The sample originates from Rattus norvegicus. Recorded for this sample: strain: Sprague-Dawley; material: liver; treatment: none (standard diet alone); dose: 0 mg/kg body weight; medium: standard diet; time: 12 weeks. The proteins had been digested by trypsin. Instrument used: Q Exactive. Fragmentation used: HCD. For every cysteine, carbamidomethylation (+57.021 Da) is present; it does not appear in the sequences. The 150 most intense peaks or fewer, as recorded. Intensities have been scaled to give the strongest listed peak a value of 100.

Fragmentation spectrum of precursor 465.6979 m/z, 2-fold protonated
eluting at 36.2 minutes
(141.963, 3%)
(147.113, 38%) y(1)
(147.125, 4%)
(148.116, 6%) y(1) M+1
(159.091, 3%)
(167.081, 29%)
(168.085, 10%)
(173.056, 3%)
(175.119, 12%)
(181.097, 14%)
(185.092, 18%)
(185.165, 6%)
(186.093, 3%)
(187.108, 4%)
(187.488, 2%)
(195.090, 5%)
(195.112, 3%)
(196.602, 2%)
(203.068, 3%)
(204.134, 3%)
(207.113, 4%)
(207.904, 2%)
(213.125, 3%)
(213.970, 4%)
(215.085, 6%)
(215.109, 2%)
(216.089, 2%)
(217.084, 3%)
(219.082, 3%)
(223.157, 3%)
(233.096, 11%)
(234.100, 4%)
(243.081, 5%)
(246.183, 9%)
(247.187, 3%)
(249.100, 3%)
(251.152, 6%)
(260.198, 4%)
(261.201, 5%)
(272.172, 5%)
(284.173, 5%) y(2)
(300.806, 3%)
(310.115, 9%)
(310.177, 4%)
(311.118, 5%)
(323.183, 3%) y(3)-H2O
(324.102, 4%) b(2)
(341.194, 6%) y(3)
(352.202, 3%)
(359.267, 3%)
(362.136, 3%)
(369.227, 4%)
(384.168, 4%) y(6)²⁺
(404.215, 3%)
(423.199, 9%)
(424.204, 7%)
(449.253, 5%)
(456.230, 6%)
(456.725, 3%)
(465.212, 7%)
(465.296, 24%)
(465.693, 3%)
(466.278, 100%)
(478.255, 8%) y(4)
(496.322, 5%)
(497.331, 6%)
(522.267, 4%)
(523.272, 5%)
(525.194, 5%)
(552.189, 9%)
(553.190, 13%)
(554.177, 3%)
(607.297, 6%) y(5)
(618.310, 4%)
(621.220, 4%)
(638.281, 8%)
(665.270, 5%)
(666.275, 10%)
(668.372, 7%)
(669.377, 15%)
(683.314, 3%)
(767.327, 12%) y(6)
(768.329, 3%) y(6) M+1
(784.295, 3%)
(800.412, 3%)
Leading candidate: YCEHGHK
Reliability: 0.99
Could also be: none
Theoretical neutral mass: 929.3814 Da
Mass error: -0.1 ppm
Share of listed intensity explained: 15%
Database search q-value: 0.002
Precursor neutral mass: 929.381 Da
Specificity: one end was not made by the enzyme
Residues the ladder does not order: none